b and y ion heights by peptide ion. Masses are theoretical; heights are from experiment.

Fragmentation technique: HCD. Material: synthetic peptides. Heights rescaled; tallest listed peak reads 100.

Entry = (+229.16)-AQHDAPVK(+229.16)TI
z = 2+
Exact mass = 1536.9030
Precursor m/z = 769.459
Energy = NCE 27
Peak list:
301.2073|17 "b1"
429.2659|30 "b2"
555.3295|5 "y8++"
566.3248|16 "b3"
590.4075|11 "y3"
619.3588|5 "y9++"
653.3876|51 "b8++"
681.3517|100 "b4"
703.9114|35 "b9++"
752.3889|25 "b5"
786.5287|39 "y5"
857.5658|86 "y6"
948.5101|8 "b7"
972.5927|20 "y7"
1109.6516|19 "y8"
1237.7102|9 "y9"
END

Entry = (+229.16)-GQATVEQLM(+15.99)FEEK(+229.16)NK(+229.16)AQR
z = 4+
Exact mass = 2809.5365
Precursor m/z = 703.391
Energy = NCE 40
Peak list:
175.1190|23 "y1"
287.1917|12 "b1"
303.1775|4 "y2"
374.2146|6 "y3"
401.5960|4 "y6+++"
415.2502|47 "b2"
423.2614|1 "y5++"
444.6102|2 "y7+++"
486.2874|58 "b3"
536.6472|4 "y9+++"
587.3350|100 "b4"
601.8903|8 "y6++"
666.4116|10 "y7++"
686.4034|47 "b5"
730.9329|5 "y8++"
804.4671|17 "y9++"
815.4460|46 "b6"
845.5154|6 "y5"
877.9848|2 "y10++"
879.4822|3 "b17+++"
934.5269|2 "y11++"
943.5046|24 "b7"
1056.5887|4 "b8"
1219.1719|1 "b15++"
1331.8159|1 "y7"
1460.8585|2 "y8"
END

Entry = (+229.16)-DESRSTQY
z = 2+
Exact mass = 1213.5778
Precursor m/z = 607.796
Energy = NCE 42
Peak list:
182.0812|20 "y1"
310.1397|8 "y2"
345.1971|52 "b1"
359.1901|24 "b4++"
402.7061|10 "b5++"
453.2299|8 "b6++"
474.2397|55 "b2"
517.2592|20 "b7++"
561.2718|39 "b3"
654.3206|8 "y5"
717.3729|5 "b4"
741.3526|45 "y6"
870.3952|100 "y7"
905.4526|5 "b6"
END

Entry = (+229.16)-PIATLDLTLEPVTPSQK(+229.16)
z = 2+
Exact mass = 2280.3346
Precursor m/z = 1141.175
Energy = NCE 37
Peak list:
327.2230|4 "b1"
376.2757|31 "y1"
440.3070|46 "b2"
504.3343|15 "y2"
511.3441|45 "b3"
591.3663|9 "y3"
612.3918|40 "b4"
688.4191|100 "y4"
725.4759|17 "b5"
789.4668|28 "y5"
840.5028|93 "b6"
888.5352|3 "y6"
953.5869|28 "b7"
985.5880|44 "y7"
1054.6345|29 "b8"
1114.6306|7 "y8"
1167.7186|8 "b9"
1227.7146|4 "y9"
1296.7612|20 "b10"
1328.7623|3 "y10"
1393.8140|2 "b11"
1441.8463|3 "y11"
1492.8824|1 "b12"
1556.8733|2 "y12"
END

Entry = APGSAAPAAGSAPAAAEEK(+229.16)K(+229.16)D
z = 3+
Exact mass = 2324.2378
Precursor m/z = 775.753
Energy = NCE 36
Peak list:
169.0972|53 "b2"
226.1186|10 "b3"
313.1506|39 "b4"
384.1878|52 "b5"
455.2249|26 "b6"
489.3052|8 "y4++"
491.3027|16 "y2"
552.2776|5 "b7"
589.3451|11 "y6++"
623.3148|6 "b8"
624.8636|9 "y7++"
708.9086|100 "y9++"
744.4271|27 "y10++"
787.9431|15 "y11++"
816.4539|45 "y12++"
848.5605|10 "y3"
851.9724|34 "y13++"
887.4910|21 "y14++"
936.0174|67 "y15++"
971.5359|10 "y16++"
977.6031|6 "y4"
1106.6458|10 "y5"
1177.6829|12 "y6"
1248.7200|8 "y7"
1319.7571|5 "y8"
1416.8098|46 "y9"
END

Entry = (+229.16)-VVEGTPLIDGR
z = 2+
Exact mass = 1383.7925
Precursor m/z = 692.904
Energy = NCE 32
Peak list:
175.1190|8 "y1"
232.1404|100 "y2"
329.2386|32 "b1"
347.1674|5 "y3"
428.3070|15 "b2"
557.3496|18 "b3"
614.3711|8 "b4"
670.3882|12 "y6"
715.4188|32 "b5"
828.4574|18 "y8"
925.5556|15 "b7"
957.5000|12 "y9"
1038.6396|5 "b8"
1056.5684|32 "y10"
1153.6666|38 "b9"
1210.6881|5 "b10"
END

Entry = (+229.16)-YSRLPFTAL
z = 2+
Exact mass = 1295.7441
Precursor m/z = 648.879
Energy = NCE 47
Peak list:
132.1019|60 "y1"
203.1390|44 "y2"
304.1867|12 "y3"
375.2290|8 "b4++"
393.2336|100 "b1"
423.7554|12 "b5++"
480.2656|68 "b2"
497.2896|72 "b6++"
547.8134|8 "b7++"
548.3079|36 "y5"
636.3667|16 "b3"
904.5251|8 "y8"
END

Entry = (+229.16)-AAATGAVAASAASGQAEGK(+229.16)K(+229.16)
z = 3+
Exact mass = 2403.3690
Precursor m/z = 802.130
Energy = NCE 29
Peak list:
301.2073|36 "b1"
367.2704|3 "y2++"
372.2444|39 "b2"
376.2757|32 "y1"
395.7812|61 "y3++"
443.2816|41 "b3"
460.3025|15 "y4++"
495.8210|22 "y5++"
544.3292|31 "b4"
559.8503|15 "y6++"
588.3611|32 "y7++"
601.3507|27 "b5"
631.8771|41 "y8++"
667.3956|31 "y9++"
672.3878|100 "b6"
702.9142|20 "y10++"
733.5336|7 "y2"
746.4302|29 "y11++"
771.4562|76 "b7"
781.9487|31 "y12++"
790.5551|41 "y3"
817.4673|51 "y13++"
842.4933|49 "b8"
867.0015|27 "y14++"
902.5201|10 "y15++"
913.5305|37 "b9"
919.5977|39 "y4"
931.0308|31 "y16++"
981.5546|34 "y17++"
990.6348|47 "y5"
1000.5625|25 "b10"
1015.0576|22 "b19++"
1017.0732|31 "y18++"
1052.5918|24 "y19++"
1071.5996|14 "b11"
1118.6934|14 "y6"
1142.6367|19 "b12"
1175.7148|42 "y7"
1229.6687|10 "b13"
1262.7468|54 "y8"
1286.6902|3 "b14"
1333.7839|36 "y9"
1404.8210|17 "y10"
1414.7488|7 "b15"
1485.7859|3 "b16"
1491.8531|22 "y11"
1562.8903|14 "y12"
1614.8285|12 "b17"
1633.9274|14 "y13"
END

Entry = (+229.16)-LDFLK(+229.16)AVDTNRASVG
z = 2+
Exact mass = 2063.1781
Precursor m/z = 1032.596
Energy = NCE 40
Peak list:
343.2543|21 "b1"
458.2812|84 "b2"
489.2780|8 "y5"
603.3209|9 "y6"
605.3496|31 "b3"
673.8831|4 "y11++"
680.9156|24 "b8++"
704.3686|100 "y7"
718.4337|17 "b4"
788.4610|7 "b10++"
803.9594|15 "y13++"
819.3955|10 "y8"
866.5115|3 "b11++"
918.4639|4 "y9"
1075.6915|14 "b5"
1146.7288|4 "b6"
1245.7971|4 "b7"
1346.7589|5 "y11"
1459.8430|3 "y12"
1606.9114|7 "y13"
END

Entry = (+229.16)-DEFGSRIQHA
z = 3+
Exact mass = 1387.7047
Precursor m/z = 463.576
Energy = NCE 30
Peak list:
227.1139|10 "y2"
345.1971|4 "b1"
458.2434|18 "y8++"
461.2350|10 "b6++"
474.2397|14 "b2"
517.7770|7 "b7++"
522.7647|2 "y9++"
581.8063|100 "b8++"
621.3082|2 "b3"
650.3358|8 "b9++"
678.3297|1 "b4"
768.4111|1 "y7"
END

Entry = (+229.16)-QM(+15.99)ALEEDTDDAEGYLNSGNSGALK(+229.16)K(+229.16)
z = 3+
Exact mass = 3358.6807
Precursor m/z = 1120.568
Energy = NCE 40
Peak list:
358.2288|88 "b1"
376.2757|100 "y1"
459.3311|13 "y4++"
487.8418|14 "y5++"
505.2642|20 "b2"
531.3578|15 "y6++"
576.3013|41 "b3"
616.8900|19 "y8++"
660.4060|28 "y9++"
689.3854|63 "b4"
717.4275|32 "y10++"
733.5336|51 "y2"
773.9695|17 "y11++"
818.4280|75 "b5"
846.6177|45 "y3"
855.5012|18 "y12++"
917.6548|16 "y4"
947.4705|32 "b6"
974.6763|41 "y5"
1061.7083|36 "y6"
1062.4974|36 "b7"
1175.7512|27 "y7"
1232.7727|36 "y8"
1319.8047|41 "y9"
1393.5990|23 "b10"
1433.8477|41 "y10"
1546.9318|12 "y11"
END

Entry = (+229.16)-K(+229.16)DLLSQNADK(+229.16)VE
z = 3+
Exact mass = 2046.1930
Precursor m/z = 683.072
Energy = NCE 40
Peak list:
247.1288|2 "y2"
294.2177|3 "b1++"
351.7312|100 "b2++"
408.2732|28 "b3++"
464.8152|21 "b4++"
508.3312|18 "b5++"
572.3605|12 "b6++"
587.4281|3 "b1"
604.3867|29 "y3"
629.3820|15 "b7++"
664.9006|6 "b8++"
702.4550|13 "b2"
719.4137|14 "y4"
722.4140|17 "b9++"
790.4508|10 "y5"
815.5391|6 "b3"
904.4937|10 "y6"
928.6232|6 "b4"
1015.6552|2 "b5"
1032.5522|2 "y7"
1119.5844|7 "y8"
1345.7524|2 "y10"
1443.8208|2 "b9"
END